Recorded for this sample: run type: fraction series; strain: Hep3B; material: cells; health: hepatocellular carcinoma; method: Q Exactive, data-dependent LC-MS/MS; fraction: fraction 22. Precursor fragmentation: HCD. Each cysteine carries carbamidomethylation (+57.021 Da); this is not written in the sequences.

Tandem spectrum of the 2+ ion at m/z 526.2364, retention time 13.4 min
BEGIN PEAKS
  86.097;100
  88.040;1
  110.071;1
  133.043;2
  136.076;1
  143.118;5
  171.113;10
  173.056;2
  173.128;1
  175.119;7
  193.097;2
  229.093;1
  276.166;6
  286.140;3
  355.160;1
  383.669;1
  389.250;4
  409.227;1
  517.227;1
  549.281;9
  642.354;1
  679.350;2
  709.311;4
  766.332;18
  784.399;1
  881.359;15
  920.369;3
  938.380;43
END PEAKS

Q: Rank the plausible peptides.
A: IGDGCCLTR
Chance of being right: 99%

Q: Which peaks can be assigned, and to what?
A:
y1 +R: 175.119
y2 +T: 276.166
y3 +L: 389.250
y4 +C: 549.281
y5 +C: 709.311
y5^2: 355.160
y6 +G: 766.332
y6^2: 383.669
y7 +D: 881.359
y8 +G: 938.380
b2 +IG: 171.113
b3 +D: 286.140
y8-H2O: 920.369
a2: 143.118
prec-H2O^2: 517.227
GD internal: 173.056
immonium L/I: 86.097
immonium D: 88.040
immonium C(cam): 133.043

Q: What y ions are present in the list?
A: y1, y2, y3, y4, y5, y6, y7 and y8.

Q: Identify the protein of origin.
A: Thiol S-methyltransferase TMT1B (TMT1B, Q6UX53), residues 198 to 206.